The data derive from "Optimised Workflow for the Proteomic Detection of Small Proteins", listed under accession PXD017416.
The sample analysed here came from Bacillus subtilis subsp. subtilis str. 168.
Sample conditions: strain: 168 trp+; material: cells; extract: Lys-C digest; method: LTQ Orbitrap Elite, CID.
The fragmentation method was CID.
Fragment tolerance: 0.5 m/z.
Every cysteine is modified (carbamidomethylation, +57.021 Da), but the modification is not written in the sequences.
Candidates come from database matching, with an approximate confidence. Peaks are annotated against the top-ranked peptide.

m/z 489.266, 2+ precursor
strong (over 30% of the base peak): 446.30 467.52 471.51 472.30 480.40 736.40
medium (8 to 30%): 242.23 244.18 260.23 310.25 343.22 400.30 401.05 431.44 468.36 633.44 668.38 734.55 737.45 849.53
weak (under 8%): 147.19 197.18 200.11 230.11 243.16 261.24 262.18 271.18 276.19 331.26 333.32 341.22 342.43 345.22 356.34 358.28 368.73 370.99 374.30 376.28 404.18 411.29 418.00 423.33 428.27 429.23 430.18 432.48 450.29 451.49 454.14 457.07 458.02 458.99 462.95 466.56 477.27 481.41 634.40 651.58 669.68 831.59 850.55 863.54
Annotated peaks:
ion	m/z
y1 +K	147.19
y3 +IK(carb)	431.44
y5 +TT	633.44
y6 +T	734.55
b2 +DQ	244.18
b3 +T	345.22
b4 +T	446.30
b7 +TIK(carb)	831.59
b4-H2O	428.27
precursor-H2O^2	480.40
y3+i	432.48
y5+i	634.40
Leading candidate: DQTTTIK(carb)K
Assignment confidence: 0.45
Not ruled out: n/a
Observed mass: 976.517 Da